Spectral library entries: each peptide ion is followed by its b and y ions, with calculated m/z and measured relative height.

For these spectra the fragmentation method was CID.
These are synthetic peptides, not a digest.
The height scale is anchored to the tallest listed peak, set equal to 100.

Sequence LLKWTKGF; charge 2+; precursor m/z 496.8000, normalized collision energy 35
166.0863	19	y1
223.1077	14	y2
227.1754	12	b2
321.7023	2	b5²⁺
351.2027	11	y3
355.2704	5	b3
383.7159	100	y6²⁺
385.7498	8	b6²⁺
414.2605	27	b7²⁺
440.2580	23	y7²⁺
452.2504	19	y4
541.3497	11	b4
638.3297	65	y5
642.3973	6	b5
766.4246	51	y6
770.4923	12	b6
827.5138	13	b7
879.5087	4	y7

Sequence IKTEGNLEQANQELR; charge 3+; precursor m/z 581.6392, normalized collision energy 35
175.1190	7	y1
242.1863	10	b2
273.1557	2	y4²⁺
288.2030	19	y2
322.1741	5	b6²⁺
330.1772	16	y5²⁺
343.2340	3	b3
365.6957	11	y6²⁺
378.7162	8	b7²⁺
417.2456	49	y3
429.7250	30	y7²⁺
443.2375	32	b8²⁺
472.2766	12	b4
494.2463	14	y8²⁺
507.2667	31	b9²⁺
529.2980	10	b5
542.7853	27	b10²⁺
545.3042	52	y4
550.7884	16	y9²⁺
599.8068	13	b11²⁺
607.8098	3	y10²⁺
636.3206	9	y11²⁺
643.3409	25	b6
659.3471	100	y5
663.8361	22	b12²⁺
700.8419	2	y12²⁺
728.3574	9	b13²⁺
730.3842	84	y6
751.3657	27	y13²⁺
756.4250	29	b7
784.8994	13	b14²⁺
815.4132	5	y14²⁺
858.4428	55	y7
885.4677	41	b8
987.4854	7	y8
1013.5262	11	b9
1084.5634	10	b10
1198.6062	3	b11

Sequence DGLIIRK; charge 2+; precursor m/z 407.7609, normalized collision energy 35
147.1128	5	y1
173.0557	3	b2
265.1947	6	y4²⁺
286.1397	27	b3
303.2139	12	y2
321.7367	23	y5²⁺
334.7081	3	b6²⁺
350.2474	80	y6²⁺
399.2238	100	b4
416.2980	51	y3
512.3079	5	b5
529.3820	57	y4
642.4661	5	y5
668.4090	12	b6
699.4875	1	y6

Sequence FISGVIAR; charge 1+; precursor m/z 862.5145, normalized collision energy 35
246.1561	5	y2
261.1598	9	b2
348.1918	8	b3
359.2401	14	y3
405.2133	21	b4
458.3085	26	y4
504.2816	100	b5
515.3300	31	y5
602.3621	25	y6
617.3657	35	b6
688.4028	16	b7
715.4461	12	y7